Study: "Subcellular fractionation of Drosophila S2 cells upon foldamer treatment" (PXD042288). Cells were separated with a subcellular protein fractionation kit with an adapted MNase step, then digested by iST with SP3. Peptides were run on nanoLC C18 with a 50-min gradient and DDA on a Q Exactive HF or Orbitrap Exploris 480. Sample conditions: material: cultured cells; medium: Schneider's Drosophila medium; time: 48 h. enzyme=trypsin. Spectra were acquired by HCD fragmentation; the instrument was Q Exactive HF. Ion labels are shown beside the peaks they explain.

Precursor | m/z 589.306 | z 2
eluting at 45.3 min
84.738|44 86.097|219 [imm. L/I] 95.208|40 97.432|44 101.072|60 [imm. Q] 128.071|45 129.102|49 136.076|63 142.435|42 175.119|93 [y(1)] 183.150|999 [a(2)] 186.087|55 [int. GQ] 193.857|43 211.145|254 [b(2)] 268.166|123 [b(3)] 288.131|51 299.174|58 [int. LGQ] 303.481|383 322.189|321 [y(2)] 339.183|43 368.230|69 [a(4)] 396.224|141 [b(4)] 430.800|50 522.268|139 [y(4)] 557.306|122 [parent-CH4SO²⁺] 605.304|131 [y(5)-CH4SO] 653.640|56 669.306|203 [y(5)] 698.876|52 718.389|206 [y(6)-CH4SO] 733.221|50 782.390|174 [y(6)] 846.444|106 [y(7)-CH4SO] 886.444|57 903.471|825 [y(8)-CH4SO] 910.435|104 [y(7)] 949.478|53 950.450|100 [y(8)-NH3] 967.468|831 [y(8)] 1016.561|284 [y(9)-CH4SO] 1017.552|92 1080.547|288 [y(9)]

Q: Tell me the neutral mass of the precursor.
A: 1176.597 Da, i.e. (m/z − 1.00728) × 2.

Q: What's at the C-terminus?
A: R, that is, arginine.

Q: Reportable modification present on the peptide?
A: Yes, it is modified: oxidation on M6.

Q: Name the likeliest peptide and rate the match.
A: PLGQLM(ox)AEFR
Assignment confidence: 99%